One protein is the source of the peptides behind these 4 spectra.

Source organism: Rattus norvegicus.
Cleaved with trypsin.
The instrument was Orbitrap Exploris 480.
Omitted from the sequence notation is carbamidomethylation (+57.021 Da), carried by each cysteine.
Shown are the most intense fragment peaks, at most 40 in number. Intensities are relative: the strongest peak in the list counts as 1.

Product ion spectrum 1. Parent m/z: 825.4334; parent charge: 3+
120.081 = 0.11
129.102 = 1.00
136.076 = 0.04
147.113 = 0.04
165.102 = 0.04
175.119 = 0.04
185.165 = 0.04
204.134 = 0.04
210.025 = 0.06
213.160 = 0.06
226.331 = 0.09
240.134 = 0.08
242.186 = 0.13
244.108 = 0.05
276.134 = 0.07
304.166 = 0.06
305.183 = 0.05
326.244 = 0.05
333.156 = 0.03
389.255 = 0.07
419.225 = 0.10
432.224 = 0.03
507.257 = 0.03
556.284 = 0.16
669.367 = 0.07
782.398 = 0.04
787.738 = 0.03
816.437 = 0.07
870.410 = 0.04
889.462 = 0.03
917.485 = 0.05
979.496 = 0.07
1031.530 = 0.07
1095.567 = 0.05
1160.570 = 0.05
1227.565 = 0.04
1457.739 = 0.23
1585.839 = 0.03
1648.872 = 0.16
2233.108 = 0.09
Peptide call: LKFQGWEKPSLENTFIHNTGK
Estimated confidence: almost certain
Peak annotations: 147.113 y1+, 204.134 y2+, 305.183 y3+, 419.225 y4+, 556.284 y5+, 669.367 y6+, 816.437 y7+, 917.485 y8+, 1031.530 y9+, 1160.570 y10+, 1457.739 y13+, 1585.839 y14+, 979.496 y17++, 2233.108 y19+, 787.738 y20+++, 242.186 b2+, 389.255 b3+, 889.462 b7+, 129.102 y1-H2O+, 507.257 y9-H2O++, 244.108 internal GW, 276.134 internal FQ, 333.156 internal FQG, 120.081 imm(F)

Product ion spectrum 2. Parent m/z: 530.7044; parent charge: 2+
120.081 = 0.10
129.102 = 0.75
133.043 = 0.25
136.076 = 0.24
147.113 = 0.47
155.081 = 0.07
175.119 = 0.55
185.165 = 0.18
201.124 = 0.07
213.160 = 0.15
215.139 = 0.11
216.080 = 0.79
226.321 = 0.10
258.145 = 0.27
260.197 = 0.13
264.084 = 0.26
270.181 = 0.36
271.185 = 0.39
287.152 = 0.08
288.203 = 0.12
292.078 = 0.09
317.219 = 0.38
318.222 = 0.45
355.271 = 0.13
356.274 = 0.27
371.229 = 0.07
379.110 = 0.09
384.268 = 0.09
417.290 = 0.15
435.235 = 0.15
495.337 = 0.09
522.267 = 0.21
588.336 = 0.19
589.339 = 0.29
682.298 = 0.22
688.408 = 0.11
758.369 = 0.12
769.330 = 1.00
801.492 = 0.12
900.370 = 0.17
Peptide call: CMSCSPYR
Estimated confidence: almost certain
Peak annotations: 175.119 y1+, 435.235 y3+, 522.267 y4+, 682.298 y5+, 769.330 y6+, 900.370 y7+, 292.078 b2+, 379.110 b3+, 133.043 a1+, 264.084 a2+, 136.076 imm(Y)

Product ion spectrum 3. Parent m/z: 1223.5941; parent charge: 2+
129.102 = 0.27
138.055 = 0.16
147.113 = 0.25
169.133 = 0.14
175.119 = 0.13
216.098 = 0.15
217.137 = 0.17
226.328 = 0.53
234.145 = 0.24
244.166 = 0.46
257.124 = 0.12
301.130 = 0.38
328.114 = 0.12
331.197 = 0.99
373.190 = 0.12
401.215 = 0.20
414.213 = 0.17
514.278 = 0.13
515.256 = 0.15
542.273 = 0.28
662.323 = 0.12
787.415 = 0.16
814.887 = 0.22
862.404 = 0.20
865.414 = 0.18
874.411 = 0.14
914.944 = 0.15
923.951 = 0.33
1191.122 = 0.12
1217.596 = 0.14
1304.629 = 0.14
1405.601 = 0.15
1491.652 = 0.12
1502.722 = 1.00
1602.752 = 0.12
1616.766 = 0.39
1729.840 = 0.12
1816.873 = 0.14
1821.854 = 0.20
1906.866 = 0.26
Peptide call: SDVLNTSLNPTSQQVAEFNPER
Estimated confidence: almost certain
Peak annotations: 175.119 y1+, 401.215 y3+, 515.256 y4+, 662.323 y5+, 862.404 y7+, 1217.596 y10+, 1304.629 y11+, 1502.722 y13+, 1616.766 y14+, 1729.840 y15+, 1816.873 y16+

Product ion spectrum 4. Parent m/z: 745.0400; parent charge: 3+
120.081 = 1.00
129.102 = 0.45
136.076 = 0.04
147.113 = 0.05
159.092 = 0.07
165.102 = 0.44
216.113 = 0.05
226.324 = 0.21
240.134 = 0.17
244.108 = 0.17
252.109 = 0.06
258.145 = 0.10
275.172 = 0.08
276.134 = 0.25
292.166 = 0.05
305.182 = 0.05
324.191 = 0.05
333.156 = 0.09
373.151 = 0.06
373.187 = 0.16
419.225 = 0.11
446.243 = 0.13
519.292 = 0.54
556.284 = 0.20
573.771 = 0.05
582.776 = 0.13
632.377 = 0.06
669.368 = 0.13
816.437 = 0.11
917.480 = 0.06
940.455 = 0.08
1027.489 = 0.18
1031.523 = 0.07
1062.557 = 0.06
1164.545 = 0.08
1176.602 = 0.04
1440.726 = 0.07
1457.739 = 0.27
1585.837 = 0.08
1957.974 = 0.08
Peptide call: FQGWEKPSLENTFIHNTGK
Estimated confidence: almost certain
Peak annotations: 147.113 y1+, 305.182 y3+, 419.225 y4+, 556.284 y5+, 669.368 y6+, 816.437 y7+, 917.480 y8+, 1031.523 y9+, 1457.739 y13+, 1585.837 y14+, 1957.974 y17+, 276.134 b2+, 333.156 b3+, 129.102 y1-H2O+, 216.113 internal GW-CO, 240.134 internal EK-H2O, 244.108 internal GW, 252.109 internal HN, 258.145 internal EK, 373.151 internal GWE, 120.081 imm(F), 159.092 imm(W)

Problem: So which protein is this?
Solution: Receptor-type tyrosine-protein phosphatase zeta (Ptprz1, Q62656).